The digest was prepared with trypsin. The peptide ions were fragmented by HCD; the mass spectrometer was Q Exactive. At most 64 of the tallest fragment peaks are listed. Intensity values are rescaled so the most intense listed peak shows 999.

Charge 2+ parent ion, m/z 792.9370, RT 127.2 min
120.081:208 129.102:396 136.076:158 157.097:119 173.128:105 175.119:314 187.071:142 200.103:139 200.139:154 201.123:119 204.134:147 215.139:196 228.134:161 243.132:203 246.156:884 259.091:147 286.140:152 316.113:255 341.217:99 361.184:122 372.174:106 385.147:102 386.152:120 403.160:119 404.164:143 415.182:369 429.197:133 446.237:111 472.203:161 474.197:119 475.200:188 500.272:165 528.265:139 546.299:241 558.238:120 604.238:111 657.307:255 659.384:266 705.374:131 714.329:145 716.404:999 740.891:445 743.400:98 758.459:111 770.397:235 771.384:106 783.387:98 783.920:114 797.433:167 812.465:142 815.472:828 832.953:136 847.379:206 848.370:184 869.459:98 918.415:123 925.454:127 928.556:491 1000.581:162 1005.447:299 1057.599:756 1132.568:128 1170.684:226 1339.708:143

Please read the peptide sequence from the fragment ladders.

The precursor at m/z 792.9370 with charge 2+ has a neutral mass of 1583.859 Da.

Beginning at water plus a proton (19.018), read the y ions from the C-terminus:
y1 175.119: +156.101 = R
y2 246.156: +71.037 = A
y3 361.184: +115.028 = D
y4 546.299: +185.115 = K(+57.02)
y5 659.384: +113.085 = L/I
y6 716.404: +57.020 = G
y7 815.472: +99.068 = V
y8 928.556: +113.084 = L/I
y9 1057.599: +129.043 = E
y10 1170.684: +113.085 = L/I
MH+ - last y ion: 414.18 = residues not identified by this step

Stepping through the b ions from the N-terminus, beginning from a proton (1.007):
b ion 157.097: +156.090 = maybe R, or G + V; order not shown
b ion 286.140: +129.043 = E
b ion 415.182: +129.042 = E
b ion 528.265: +113.083 = L/I
b ion 657.307: +129.042 = E
b ion 770.397: +113.090 = L/I
b ion 869.459: +99.062 = V
b ion 1339.708: +470.249 = residues not identified by this step
Taking water and the last b ion from MH+ leaves 227.15 = maybe A + R, or K + V; order not shown

What the steps support is [156.090 Da]EELELVGLK[+57.0215]DAR; they leave the rest open. Each L may be isoleucine.

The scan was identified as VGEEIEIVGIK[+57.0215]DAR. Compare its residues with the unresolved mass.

156.090 = VG (calculated 156.090)
Peptide mass: 1583.852 Da (calculated).

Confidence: very likely
Marked peaks: 175.119 [y1]; 246.156 [y2]; 361.184 [y3]; 546.299 [y4]; 659.384 [y5]; 716.404 [y6]; 815.472 [y7]; 928.556 [y8]; 1057.599 [y9]; 1170.684 [y10]; 743.400 [y13++]; 157.097 [b2]; 286.140 [b3]; 415.182 [b4]; 528.265 [b5]; 657.307 [b6]; 770.397 [b7]; 869.459 [b8]; 1339.708 [b12]; 129.102 [a2]; 500.272 [a5]; 783.920 [parent-H2O++]; 187.071 [internal GE]; 215.139 [internal EI-CO]; 243.132 [internal EI]; 259.091 [internal EE]; 316.113 [internal GEE]; 372.174 [internal EEI]; 429.197 [internal GEEI]